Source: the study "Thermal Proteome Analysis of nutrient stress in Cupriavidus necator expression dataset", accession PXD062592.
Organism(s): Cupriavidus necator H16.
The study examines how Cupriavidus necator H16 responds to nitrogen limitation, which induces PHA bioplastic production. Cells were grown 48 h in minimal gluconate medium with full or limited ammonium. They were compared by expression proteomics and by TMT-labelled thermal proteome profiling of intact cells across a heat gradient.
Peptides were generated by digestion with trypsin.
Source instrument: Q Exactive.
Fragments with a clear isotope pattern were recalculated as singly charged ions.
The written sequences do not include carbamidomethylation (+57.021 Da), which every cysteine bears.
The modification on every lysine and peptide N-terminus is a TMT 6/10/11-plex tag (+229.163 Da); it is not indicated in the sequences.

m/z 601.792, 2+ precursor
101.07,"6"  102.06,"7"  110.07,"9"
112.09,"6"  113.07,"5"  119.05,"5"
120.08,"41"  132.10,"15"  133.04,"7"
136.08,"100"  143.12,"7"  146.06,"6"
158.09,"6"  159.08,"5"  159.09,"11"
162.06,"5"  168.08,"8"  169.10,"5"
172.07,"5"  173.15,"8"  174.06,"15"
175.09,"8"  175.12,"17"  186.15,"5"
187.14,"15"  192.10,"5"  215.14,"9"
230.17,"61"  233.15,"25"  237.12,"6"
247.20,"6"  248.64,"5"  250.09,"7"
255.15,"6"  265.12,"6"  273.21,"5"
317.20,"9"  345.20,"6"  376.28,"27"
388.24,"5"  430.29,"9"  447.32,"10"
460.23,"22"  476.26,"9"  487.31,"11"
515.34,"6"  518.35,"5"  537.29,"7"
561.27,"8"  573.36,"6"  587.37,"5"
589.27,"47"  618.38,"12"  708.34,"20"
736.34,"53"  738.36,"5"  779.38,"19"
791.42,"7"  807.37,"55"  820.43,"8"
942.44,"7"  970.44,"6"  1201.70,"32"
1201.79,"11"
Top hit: DDEFAYTI (near certain, 99%)
Chemical formula: C52[13C]4H80N9[15N]O19
Calculated mass: 1201.5706 Da
Bond coverage: 7 of 7
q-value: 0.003
Protein's organism: Cupriavidus necator
Observed mass: 1201.569 Da
Explained peaks:
102.06 imm E
120.08 imm F
132.10 y(1)
136.08 imm Y
215.14 y(2)-H2O
230.17 whole tag
233.15 y(2)
237.12 YT-CO internal
265.12 YT internal
317.20 a(1)
345.20 b(1)
460.23 b(2)
561.27 a(3)
589.27 b(3)
708.34 a(4)
736.34 b(4)
779.38 a(5)
807.37 b(5)
942.44 a(6)
970.44 b(6)